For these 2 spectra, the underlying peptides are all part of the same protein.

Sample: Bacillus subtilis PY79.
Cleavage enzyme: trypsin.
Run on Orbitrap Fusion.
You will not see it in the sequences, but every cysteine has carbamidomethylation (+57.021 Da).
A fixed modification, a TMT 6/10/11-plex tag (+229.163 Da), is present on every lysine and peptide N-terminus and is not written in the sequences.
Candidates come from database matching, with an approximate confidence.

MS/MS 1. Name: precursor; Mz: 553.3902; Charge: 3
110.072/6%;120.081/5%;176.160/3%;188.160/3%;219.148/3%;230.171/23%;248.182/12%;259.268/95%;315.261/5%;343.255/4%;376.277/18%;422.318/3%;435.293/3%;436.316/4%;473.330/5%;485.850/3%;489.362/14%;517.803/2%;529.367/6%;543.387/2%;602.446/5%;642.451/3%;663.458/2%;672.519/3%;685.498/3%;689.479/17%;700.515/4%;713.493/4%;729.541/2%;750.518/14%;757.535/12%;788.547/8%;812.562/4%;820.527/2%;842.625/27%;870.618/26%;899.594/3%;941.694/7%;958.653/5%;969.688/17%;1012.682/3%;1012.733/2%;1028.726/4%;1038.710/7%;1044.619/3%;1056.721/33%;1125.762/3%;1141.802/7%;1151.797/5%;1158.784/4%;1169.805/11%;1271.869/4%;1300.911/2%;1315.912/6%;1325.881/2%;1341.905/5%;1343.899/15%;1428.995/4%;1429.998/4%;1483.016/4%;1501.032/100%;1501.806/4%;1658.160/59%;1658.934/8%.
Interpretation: LKGLVSIIK
Conf.: 0.99
Close rivals: none close
Assigned peaks:
110.072/6% unassigned;120.081/5% unassigned;176.160/3% unassigned;188.160/3% unassigned;219.148/3% unassigned;230.171/23% intact tag;248.182/12% unassigned;259.268/95% unassigned;315.261/5% a1+;343.255/4% b1+;376.277/18% y1+;422.318/3% unassigned;435.293/3% unassigned;436.316/4% unassigned;473.330/5% unassigned;485.850/3% unassigned;489.362/14% y2+;517.803/2% unassigned;529.367/6% unassigned;543.387/2% unassigned;602.446/5% y3+;642.451/3% unassigned;663.458/2% unassigned;672.519/3% a2+;685.498/3% unassigned;689.479/17% y4+;700.515/4% b2+;713.493/4% unassigned;729.541/2% a3+;750.518/14% unassigned;757.535/12% b3+;788.547/8% y5+;812.562/4% unassigned;820.527/2% unassigned;842.625/27% a4+;870.618/26% b4+;899.594/3% unassigned;941.694/7% a5+;958.653/5% y7+;969.688/17% b5+;1012.682/3% unassigned;1012.733/2% unassigned;1028.726/4% a6+;1038.710/7% b6-H2O+;1044.619/3% unassigned;1056.721/33% b6+;1125.762/3% unassigned;1141.802/7% unassigned;1151.797/5% b7-H2O+;1158.784/4% unassigned;1169.805/11% b7+;1271.869/4% unassigned;1300.911/2% unassigned;1315.912/6% y8+;1325.881/2% unassigned;1341.905/5% unassigned;1343.899/15% unassigned;1428.995/4% unassigned;1429.998/4% unassigned;1483.016/4% unassigned;1501.032/100% unassigned;1501.806/4% unassigned;1658.160/59% precursor+;1658.934/8% unassigned.

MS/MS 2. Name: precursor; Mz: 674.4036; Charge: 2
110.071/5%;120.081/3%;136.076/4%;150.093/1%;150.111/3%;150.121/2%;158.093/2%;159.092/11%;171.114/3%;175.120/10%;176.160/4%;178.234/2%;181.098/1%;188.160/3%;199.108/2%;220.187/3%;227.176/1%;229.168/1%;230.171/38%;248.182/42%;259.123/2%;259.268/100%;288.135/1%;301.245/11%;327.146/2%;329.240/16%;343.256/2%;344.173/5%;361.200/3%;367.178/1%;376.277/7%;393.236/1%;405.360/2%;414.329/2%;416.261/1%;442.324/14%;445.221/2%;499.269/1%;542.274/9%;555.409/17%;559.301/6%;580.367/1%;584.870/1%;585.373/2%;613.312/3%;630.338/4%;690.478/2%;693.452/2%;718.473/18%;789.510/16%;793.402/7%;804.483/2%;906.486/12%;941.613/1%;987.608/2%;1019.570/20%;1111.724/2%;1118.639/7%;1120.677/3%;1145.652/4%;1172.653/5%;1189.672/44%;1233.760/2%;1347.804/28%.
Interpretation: VILYAPTWR
Conf.: 0.99
Close rivals: none close
Assigned peaks:
110.071/5% unassigned;120.081/3% unassigned;136.076/4% imm. Y;150.093/1% unassigned;150.111/3% unassigned;150.121/2% unassigned;158.093/2% y1-NH3+;159.092/11% imm. W;171.114/3% unassigned;175.120/10% y1+;176.160/4% unassigned;178.234/2% unassigned;181.098/1% unassigned;188.160/3% unassigned;199.108/2% unassigned;220.187/3% unassigned;227.176/1% unassigned;229.168/1% unassigned;230.171/38% intact tag;248.182/42% unassigned;259.123/2% unassigned;259.268/100% unassigned;288.135/1% unassigned;301.245/11% a1+;327.146/2% unassigned;329.240/16% b1+;343.256/2% unassigned;344.173/5% y2-NH3+;361.200/3% y2+;367.178/1% unassigned;376.277/7% unassigned;393.236/1% unassigned;405.360/2% unassigned;414.329/2% a2+;416.261/1% unassigned;442.324/14% b2+;445.221/2% y3-NH3+;499.269/1% unassigned;542.274/9% y4-NH3+;555.409/17% b3+;559.301/6% y4+;580.367/1% unassigned;584.870/1% unassigned;585.373/2% unassigned;613.312/3% y5-NH3+;630.338/4% y5+;690.478/2% a4+;693.452/2% unassigned;718.473/18% b4+;789.510/16% b5+;793.402/7% y6+;804.483/2% unassigned;906.486/12% y7+;941.613/1% unassigned;987.608/2% b7+;1019.570/20% y8+;1111.724/2% unassigned;1118.639/7% unassigned;1120.677/3% unassigned;1145.652/4% unassigned;1172.653/5% unassigned;1189.672/44% unassigned;1233.760/2% unassigned;1347.804/28% precursor+.

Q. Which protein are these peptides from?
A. Teichoic acid poly(glycerol phosphate) polymerase (tagF, P13485).

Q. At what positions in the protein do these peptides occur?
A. LKGLVSIIK (297-305), VILYAPTWR (568-576).

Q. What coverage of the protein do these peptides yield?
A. The peptides cover 18 of the 746 residues, i.e. 2%.